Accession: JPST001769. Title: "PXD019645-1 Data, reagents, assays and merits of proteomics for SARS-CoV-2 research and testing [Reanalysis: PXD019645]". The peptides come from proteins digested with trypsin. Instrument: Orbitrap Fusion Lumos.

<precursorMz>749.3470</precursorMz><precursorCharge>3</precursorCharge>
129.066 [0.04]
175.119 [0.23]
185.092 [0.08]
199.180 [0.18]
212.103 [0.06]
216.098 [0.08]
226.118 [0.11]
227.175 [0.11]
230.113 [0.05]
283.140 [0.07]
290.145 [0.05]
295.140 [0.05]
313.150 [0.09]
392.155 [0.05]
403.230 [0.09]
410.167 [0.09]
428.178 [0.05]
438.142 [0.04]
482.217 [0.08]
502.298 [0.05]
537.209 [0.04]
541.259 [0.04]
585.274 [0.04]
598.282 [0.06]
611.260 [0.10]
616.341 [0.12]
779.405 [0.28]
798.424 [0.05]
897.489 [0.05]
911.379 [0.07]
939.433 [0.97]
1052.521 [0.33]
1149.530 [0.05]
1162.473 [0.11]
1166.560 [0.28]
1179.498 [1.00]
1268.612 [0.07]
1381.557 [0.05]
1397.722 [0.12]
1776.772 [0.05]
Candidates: {"ILENPQGLSDPGNYHEFC(cam)R": "90%"}
Modifications: carbamidomethylation on C18 | Calculated mass: 2245.0222 Da | Bond coverage: 8 of 18 | Measured neutral mass: 2245.019 Da | Order taken from the database: E3-N4, P5-L8, S9-D10, P11-N13, Y14-H15, F17-C18
Peak annotations:
129.066 [0.04] (n/a)
175.119 [0.23] (y1)
185.092 [0.08] (n/a)
199.180 [0.18] (a2)
212.103 [0.06] (n/a)
216.098 [0.08] (n/a)
226.118 [0.11] (n/a)
227.175 [0.11] (b2)
230.113 [0.05] (n/a)
283.140 [0.07] (internal-PQG)
290.145 [0.05] (n/a)
295.140 [0.05] (n/a)
313.150 [0.09] (n/a)
392.155 [0.05] (n/a)
403.230 [0.09] (n/a)
410.167 [0.09] (n/a)
428.178 [0.05] (n/a)
438.142 [0.04] (n/a)
482.217 [0.08] (y3)
502.298 [0.05] (n/a)
537.209 [0.04] (n/a)
541.259 [0.04] (n/a)
585.274 [0.04] (n/a)
598.282 [0.06] (internal-PQGLSD)
611.260 [0.10] (y4)
616.341 [0.12] (n/a)
779.405 [0.28] (n/a)
798.424 [0.05] (n/a)
897.489 [0.05] (n/a)
911.379 [0.07] (y6)
939.433 [0.97] (n/a)
1052.521 [0.33] (n/a)
1149.530 [0.05] (n/a)
1162.473 [0.11] (y9-NH3)
1166.560 [0.28] (n/a)
1179.498 [1.00] (y9)
1268.612 [0.07] (n/a)
1381.557 [0.05] (y11)
1397.722 [0.12] (n/a)
1776.772 [0.05] (y15)